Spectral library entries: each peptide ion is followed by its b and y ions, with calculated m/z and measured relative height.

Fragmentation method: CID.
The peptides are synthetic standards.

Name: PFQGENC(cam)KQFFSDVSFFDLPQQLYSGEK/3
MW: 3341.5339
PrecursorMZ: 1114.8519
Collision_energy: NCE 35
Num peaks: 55
373.1870 2 b3
420.2089 5 y4
525.2667 2 y9++
559.2511 3 b5
583.2722 9 y5
618.7770 2 b10++
673.2940 3 b6
696.3563 6 y6
712.8564 2 y12++
735.8271 2 b12++
786.3907 2 y13++
793.3406 13 b13++
824.4149 6 y7
829.9067 5 y14++
833.3246 5 b7
842.8749 11 b14++
879.4409 1 y15++
886.3909 7 b15++
936.9543 2 y16++
952.4734 7 y8
959.9250 6 b16++
961.4196 6 b8
980.4703 2 y17++
1033.4592 13 b17++
1049.5262 100 y9
1089.4781 6 b9
1090.9728 21 b18++
1147.5148 19 b19++
1162.6102 21 y10
1191.5681 2 y20++
1196.0411 2 b20++
1236.5466 7 b10
1255.6156 2 y21++
1260.0704 5 b21++
1277.6372 21 y11
1324.0997 7 b22++
1335.6309 2 y22++
1380.6417 10 b23++
1383.6150 7 b11
1392.6523 3 y23++
1424.7056 22 y12
1457.1736 3 y24++
1462.1735 3 b24++
1470.6471 2 b12
1485.6843 5 y25++
1505.6895 3 b25++
1549.7136 2 y26++
1571.7740 9 y13
1585.6740 3 b13
1598.7214 5 b27++
1658.8060 15 y14
1684.7424 5 b14
1757.8745 2 y15
1771.7744 2 b15
1959.9335 1 y17

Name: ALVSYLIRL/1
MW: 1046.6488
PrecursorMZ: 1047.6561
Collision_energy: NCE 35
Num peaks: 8
514.3712 4 y4
534.2922 12 b5
647.3763 29 b6
677.4344 12 y5
760.4603 12 b7
764.4665 8 y6
863.5349 4 y7
916.5615 100 b8

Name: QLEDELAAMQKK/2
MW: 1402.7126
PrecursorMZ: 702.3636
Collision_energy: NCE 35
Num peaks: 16
242.1499 3 b2
371.1925 9 b3
486.2195 53 b4
517.2710 2 y9++
534.3068 1 y4
581.7922 8 y10++
605.3439 3 y5
629.3108 8 b11++
638.3343 10 y11++
676.3810 4 y6
918.5077 100 y8
1033.5347 29 y9
1129.5194 2 b10
1162.5773 22 y10
1257.6144 4 b11
1275.6613 17 y11

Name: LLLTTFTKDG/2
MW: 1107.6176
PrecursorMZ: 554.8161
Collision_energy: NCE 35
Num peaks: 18
191.0663 9 y2
227.1754 49 b2
319.1612 10 y3
340.2595 17 b3
420.2089 16 y4
441.3072 24 b4
459.7866 3 b8++
498.2740 2 y9++
517.3000 64 b9++
542.3548 6 b5
567.2773 35 y5
668.3250 39 y6
689.4232 9 b6
769.3727 76 y7
790.4709 9 b7
882.4567 100 y8
918.5659 34 b8
995.5408 4 y9

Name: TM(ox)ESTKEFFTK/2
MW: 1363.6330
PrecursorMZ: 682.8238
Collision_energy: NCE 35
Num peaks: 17
248.1605 22 y2
249.0903 33 b2
378.1329 33 b3
395.2289 33 y3
542.2973 78 y4
559.2471 44 b9++
609.7710 11 b10++
632.2999 44 y10++
671.3399 44 y5
799.4349 33 y6
823.3502 44 b7
900.4825 33 y7
970.4186 33 b8
987.5146 78 y8
1116.5571 100 y9
1117.4871 78 b9
1218.5347 33 b10

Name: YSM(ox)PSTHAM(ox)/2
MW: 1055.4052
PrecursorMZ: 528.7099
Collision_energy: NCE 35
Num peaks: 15
166.0532 1 y1
237.0903 1 y2
251.1026 4 b2
374.1493 2 y3
398.1380 15 b3
403.6622 48 y7++
446.1869 1 b8++
447.1782 9 y8++
475.1969 5 y4
562.2290 2 y5
659.2817 100 y6
806.3171 11 y7
820.3294 2 b7
891.3665 2 b8
893.3492 2 y8

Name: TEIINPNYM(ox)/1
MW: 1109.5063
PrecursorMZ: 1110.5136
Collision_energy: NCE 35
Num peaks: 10
329.1166 5 y2
443.1595 3 y3
540.2123 100 y4
571.3086 3 b5
654.2552 44 y5
668.3614 2 b6
767.3392 11 y6
782.4043 5 b7
880.4233 8 y7
945.4677 46 b8

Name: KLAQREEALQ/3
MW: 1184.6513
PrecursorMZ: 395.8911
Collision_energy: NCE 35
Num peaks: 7
147.0764 39 y1
260.1605 6 y2
428.2378 10 b7++
463.7563 100 b8++
472.7434 2 y8++
520.2984 100 b9++
529.2855 22 y9++

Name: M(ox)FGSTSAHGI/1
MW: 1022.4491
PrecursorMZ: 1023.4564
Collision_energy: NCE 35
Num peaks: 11
326.1823 16 y3
397.2194 7 y4
484.2514 6 y5
585.2991 7 y6
627.2443 1 b6
672.3311 10 y7
698.2814 8 b7
729.3526 36 y8
835.3403 100 b8
876.4210 6 y9
892.3618 42 b9

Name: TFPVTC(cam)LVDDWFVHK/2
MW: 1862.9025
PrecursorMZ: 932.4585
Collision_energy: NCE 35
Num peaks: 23
284.1717 1 y2
383.2401 2 y3
530.3085 4 y4
710.3399 7 y11++
716.3879 9 y5
808.4005 100 y13++
819.4069 3 b7
831.4148 10 y6
859.4058 2 b14++
881.9347 3 y14++
918.4753 2 b8
946.4418 9 y7
1033.5023 3 b9
1045.5101 11 y8
1148.5293 3 b10
1158.5942 5 y9
1318.6249 8 y10
1334.6085 1 b11
1419.6726 10 y11
1518.7410 2 y12
1580.7454 1 b13
1615.7937 4 y13
1717.8043 2 b14